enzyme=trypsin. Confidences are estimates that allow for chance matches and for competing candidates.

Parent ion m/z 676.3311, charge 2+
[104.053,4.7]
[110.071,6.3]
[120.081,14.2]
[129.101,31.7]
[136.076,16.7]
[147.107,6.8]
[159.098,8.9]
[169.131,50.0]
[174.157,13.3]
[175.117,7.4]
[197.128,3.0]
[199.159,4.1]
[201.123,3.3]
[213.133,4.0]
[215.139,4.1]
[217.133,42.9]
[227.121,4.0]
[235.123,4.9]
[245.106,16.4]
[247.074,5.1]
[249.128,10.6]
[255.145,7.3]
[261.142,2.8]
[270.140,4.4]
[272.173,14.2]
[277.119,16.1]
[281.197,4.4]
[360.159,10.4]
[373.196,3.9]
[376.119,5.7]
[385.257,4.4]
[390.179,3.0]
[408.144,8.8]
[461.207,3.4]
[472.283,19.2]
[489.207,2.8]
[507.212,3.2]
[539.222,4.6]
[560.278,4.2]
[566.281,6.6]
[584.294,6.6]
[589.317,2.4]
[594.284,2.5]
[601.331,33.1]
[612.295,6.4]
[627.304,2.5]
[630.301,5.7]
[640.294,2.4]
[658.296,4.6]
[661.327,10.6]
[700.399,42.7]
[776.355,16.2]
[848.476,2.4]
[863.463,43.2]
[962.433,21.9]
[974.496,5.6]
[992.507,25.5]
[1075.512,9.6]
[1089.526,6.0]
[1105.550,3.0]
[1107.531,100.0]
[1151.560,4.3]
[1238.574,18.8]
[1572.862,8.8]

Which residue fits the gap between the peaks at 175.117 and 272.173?
gap=97.056; residue=proline (P); residue mass=97.053

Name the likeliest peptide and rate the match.
LMDEYVESLPR
Estimated confidence: 0.99

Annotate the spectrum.
175.117 y1
272.173 y2
385.257 y3
472.283 y4
601.331 y5
700.399 y6
863.463 y7
992.507 y8
1107.531 y9
1238.574 y10
360.159 b3
489.207 b4
255.145 y2-NH3
974.496 y8-H2O
1089.526 y9-H2O
227.121 b2-H2O
461.207 a4
201.123 int SL
247.074 int MD
376.119 int MDE
507.212 int DEYV
104.053 Imm-M
136.076 Imm-Y

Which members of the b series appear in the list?
b3 and b4.

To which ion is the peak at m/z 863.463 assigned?
The ion y7 accounts for m/z 863.463: the last 7 residues (YVESLPR), charge 1+.